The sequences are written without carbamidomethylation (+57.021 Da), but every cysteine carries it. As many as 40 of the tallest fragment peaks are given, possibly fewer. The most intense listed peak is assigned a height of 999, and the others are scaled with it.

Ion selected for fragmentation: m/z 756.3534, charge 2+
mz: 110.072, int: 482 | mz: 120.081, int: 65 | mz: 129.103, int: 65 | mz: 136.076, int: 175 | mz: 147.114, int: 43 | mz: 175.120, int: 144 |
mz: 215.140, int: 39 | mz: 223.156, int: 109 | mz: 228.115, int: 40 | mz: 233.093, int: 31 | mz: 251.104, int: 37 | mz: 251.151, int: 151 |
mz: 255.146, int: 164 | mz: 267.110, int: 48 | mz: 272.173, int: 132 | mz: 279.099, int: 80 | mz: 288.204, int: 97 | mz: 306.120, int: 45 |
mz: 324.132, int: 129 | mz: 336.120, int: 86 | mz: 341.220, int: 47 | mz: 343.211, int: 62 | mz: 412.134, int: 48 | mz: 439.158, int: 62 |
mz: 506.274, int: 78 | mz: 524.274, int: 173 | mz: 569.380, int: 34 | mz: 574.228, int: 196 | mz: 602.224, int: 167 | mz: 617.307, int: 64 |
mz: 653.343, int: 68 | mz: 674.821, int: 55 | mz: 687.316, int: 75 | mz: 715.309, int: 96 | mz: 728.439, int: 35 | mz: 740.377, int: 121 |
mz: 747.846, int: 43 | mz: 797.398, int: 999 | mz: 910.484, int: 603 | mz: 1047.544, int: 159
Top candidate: YDGEHLGSFYAPR (99%)
Mods: none | Calculated mass: 1510.6841 Da | Error: +5.4 ppm | From protein: Thiosulfate sulfurtransferase (TST, Q16762) | Position in protein: 99-111 | Taxon: Homo sapiens | Measured neutral mass: 1510.692 Da | Order not fixed by the main ion series: none
Interpreted peaks: y1 at 175.120, y2 at 272.173, y3 at 343.211, y4 at 506.274, y5 at 653.343, y6 at 740.377, y7 at 797.398, y8 at 910.484, y9 at 1047.544, y9^2 at 524.274, y11^2 at 617.307, y12^2 at 674.821, b2 at 279.099, b3 at 336.120, b5 at 602.224, b6 at 715.309, y2-17 at 255.146, a2 at 251.104, a5 at 574.228, a6 at 687.316, p-17^2 at 747.846, int(HL-28) at 223.156, int(HL) at 251.151, int(EH) at 267.110, int(GEH-18) at 306.120, int(GEH) at 324.132, int(DGEH) at 439.158, H immonium at 110.072, F immonium at 120.081, Y immonium at 136.076

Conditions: The sample was obtained from Homo sapiens. Conditions of this sample: clinical group: histologically normal; time: adult; material: liver; extract: basic reversed-phase peptide fractionation; method: basic reversed-phase fractionation, LTQ Orbitrap Velos; fraction: 04. How were the ions fragmented? By HCD.